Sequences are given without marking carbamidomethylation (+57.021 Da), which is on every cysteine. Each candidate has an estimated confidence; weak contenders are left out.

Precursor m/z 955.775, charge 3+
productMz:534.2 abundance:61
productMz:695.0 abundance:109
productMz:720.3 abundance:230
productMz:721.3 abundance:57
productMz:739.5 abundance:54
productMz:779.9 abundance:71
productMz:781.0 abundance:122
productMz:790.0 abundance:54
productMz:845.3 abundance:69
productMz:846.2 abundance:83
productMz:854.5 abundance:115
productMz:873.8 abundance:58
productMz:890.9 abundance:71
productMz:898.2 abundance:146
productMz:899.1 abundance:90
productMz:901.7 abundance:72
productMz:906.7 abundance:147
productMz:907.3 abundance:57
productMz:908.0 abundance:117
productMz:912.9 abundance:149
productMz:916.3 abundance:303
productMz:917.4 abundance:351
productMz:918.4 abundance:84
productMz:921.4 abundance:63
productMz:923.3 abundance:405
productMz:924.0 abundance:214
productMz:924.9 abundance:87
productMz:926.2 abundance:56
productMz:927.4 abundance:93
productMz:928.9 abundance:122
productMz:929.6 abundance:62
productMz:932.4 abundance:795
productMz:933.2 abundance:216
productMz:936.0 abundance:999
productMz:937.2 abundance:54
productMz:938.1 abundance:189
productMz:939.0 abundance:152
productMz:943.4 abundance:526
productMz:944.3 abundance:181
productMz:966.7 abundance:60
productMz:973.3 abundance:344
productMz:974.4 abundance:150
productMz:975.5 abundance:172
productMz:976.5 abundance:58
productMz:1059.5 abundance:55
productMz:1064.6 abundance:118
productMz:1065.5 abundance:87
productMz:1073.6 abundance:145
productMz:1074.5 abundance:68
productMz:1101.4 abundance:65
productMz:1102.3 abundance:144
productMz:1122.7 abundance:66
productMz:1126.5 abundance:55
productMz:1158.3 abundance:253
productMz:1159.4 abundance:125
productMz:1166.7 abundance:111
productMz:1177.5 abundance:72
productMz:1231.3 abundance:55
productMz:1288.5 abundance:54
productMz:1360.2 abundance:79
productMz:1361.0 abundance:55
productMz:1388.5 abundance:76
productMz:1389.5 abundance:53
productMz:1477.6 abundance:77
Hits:
* LTVENS(ph)PKQETGITEGQGPVGEEEEK (75%)
* LT(ph)VENSPKQETGITEGQGPVGEEEEK (10%)
Too few site-determining ions to place the modification firmly.
Protein: Density-regulated protein (Denr, Q9CQJ6)
Explained peaks (top candidate): y_4 at 534.2, y_6 at 720.3, y_8 at 916.3, y_9 at 973.3, y_10 at 1101.4, y_11 at 1158.3, y_13 at 1388.5, y_13++ at 695.0, y_15++ at 779.9, b_13 at 1477.6, b_13++ at 739.5, b_14++ at 790.0, b_15++ at 854.5, b_18++ at 975.5, b_20++ at 1073.6, b_21++ at 1102.3, b_22++ at 1166.7, b_23++ at 1231.3, b_25++ at 1360.2, b_8-NH3 at 932.4, b_9-H2O at 1059.5, b_14-H2O++ at 781.0, b_16-H2O++ at 873.8, b_17-H2O++ at 938.1, b_18-H3PO4++ at 926.2, b_20-H2O++ at 1064.6, a_8 at 921.4, b_17-H3PO4++ or y_8-H2O at 898.2, p-H3PO4+++ at 923.3, y_6 isotope at 721.3, y_9 isotope at 974.4, y_11 isotope at 1159.4, y_13 isotope at 1389.5

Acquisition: Taxonomy: Mus musculus. Hippocampus lysed in 2% SDS with protease/phosphatase inhibitors, FASP digestion with LysC/trypsin, C18 desalting, TiO2 phosphopeptide enrichment; 300 ng injected, randomized; NanoAcquity UPLC with Orbitrap Elite LC-MS/MS. Conditions of this sample: material: hippocampus; time: 9 months of age; extract: TiO2-enriched phosphopeptides. Proteins were cut into peptides with trypsin. The spectra come from LTQ Orbitrap Elite, and fragmentation was by CID. MS2 resolution: low (0.5 m/z tolerance).